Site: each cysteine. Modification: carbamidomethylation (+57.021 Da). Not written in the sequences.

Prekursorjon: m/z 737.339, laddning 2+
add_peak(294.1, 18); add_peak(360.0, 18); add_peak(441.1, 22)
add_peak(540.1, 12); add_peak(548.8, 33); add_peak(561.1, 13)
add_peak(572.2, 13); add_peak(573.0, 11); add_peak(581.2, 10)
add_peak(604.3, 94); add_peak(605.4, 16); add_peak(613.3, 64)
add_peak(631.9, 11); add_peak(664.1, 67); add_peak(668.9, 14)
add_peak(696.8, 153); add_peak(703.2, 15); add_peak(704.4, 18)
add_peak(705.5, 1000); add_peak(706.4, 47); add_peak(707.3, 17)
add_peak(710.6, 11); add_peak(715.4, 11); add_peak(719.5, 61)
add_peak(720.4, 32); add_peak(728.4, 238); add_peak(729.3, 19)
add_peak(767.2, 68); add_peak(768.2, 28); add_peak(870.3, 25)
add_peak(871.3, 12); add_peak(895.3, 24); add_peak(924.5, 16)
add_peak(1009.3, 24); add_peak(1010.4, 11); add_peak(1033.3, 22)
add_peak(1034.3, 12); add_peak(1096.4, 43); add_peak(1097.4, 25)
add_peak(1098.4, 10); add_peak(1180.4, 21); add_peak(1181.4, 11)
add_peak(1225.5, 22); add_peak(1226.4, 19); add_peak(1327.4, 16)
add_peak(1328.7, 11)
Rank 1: FTESNKYYM(ox)FK
Match probability: 99%
Mods: oxidation on M9
Molecular formula: C69H96N14O20S
Monoisotopic mass: 1472.6646 Da
Explained intensity: 35%
Bond coverage: 9 of 10
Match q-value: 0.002
Observed mass: 1472.663 Da
Peaks accounted for: y2+ +FK at 294.1, y3+ +M(ox) at 441.1, y5+ +YY at 767.2, y6+ +K at 895.3, y7+ +N at 1009.3, y8+ +S at 1096.4, y8++ at 548.8, y9+ +E at 1225.5, y9++ at 613.3, b7+ at 870.3, b8+ +Y at 1033.3, b9+ +M(ox) at 1180.4, b10+ +F at 1327.4, y9-H2O++ or y4+ at 604.3, p-H2O++ at 728.4, y5+ iso1 at 768.2, b7+ iso1 at 871.3, y7+ iso1 at 1010.4, b8+ iso1 at 1034.3, y8+ iso1 at 1097.4, b9+ iso1 at 1181.4, y9+ iso1 at 1226.4

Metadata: The sample is from Vibrio cholerae. Conditions of this sample: strain: N16961 (El Tor O1); material: culture supernatant; genotype: rssP::kan (rhombosortase VC1981 insertion mutant); medium: LB broth; fraction: gel segment 10. Cleaved with trypsin. Run on LTQ Orbitrap Velos. Fragment tolerance: 0.5 m/z.